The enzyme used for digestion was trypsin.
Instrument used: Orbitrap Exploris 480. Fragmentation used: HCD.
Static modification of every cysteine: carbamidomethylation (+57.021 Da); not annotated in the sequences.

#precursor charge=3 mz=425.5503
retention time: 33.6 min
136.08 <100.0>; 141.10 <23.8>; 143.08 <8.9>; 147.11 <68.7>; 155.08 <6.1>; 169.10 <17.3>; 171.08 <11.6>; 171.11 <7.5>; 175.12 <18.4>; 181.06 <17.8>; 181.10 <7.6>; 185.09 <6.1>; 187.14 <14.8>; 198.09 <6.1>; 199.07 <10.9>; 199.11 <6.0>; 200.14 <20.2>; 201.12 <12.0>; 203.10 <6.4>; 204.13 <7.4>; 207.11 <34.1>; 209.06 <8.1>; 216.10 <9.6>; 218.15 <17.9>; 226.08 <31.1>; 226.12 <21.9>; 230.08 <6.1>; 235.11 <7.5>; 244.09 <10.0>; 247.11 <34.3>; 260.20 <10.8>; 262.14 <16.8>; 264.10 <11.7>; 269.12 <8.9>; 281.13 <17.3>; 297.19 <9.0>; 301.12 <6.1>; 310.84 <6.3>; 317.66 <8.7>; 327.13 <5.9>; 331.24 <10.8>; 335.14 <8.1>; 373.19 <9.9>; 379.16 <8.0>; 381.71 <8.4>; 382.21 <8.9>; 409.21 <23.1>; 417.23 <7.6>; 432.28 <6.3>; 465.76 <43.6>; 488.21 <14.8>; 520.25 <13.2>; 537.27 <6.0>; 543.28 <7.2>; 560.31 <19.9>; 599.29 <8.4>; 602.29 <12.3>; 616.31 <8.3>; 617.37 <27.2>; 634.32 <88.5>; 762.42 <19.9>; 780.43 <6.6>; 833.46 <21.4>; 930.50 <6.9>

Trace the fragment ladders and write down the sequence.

The precursor, m/z 425.5503 with charge state 3+, has neutral mass 1273.629 Da.

y series from the C-terminal end, starting value H2O + H+ (19.018):
y1 147.11: +128.09 = K
y2 262.14: +115.03 = D
y3 409.21: +147.07 = F
y4 537.27: +128.06 = Q
y5 634.32: +97.05 = P
y6 762.42: +128.10 = K
y7 833.46: +71.04 = A
y8 930.50: +97.04 = P
Step from the last y ion to MH+: 344.14 = residues not identified by this step

The steps fix <gap 344.14>PAKPQFDK, where a mass stands for residues that they leave open.

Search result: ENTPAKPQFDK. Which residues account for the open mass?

344.14 Da is ENT, whose residues add up to 344.133.
Its calculated mass is 1273.630 Da, and the precursor gives 1273.629.

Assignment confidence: 99%
Peak annotations: y1+ (147.11), y2+ (262.14), y3+ (409.21), y4+ (537.27), y5+ (634.32), y5++ (317.66), y6+ (762.42), y6++ (381.71), y7+ (833.46), y7++ (417.23), y8+ (930.50), y8++ (465.76), y8+++ (310.84), b2+ (244.09), y4-NH3+ (520.25), y5-H2O+ (616.31), b2-H2O+ (226.08), b3-H2O+ (327.13), a2+ (216.10), int(PAK) (297.19), int(PQFD) (488.21)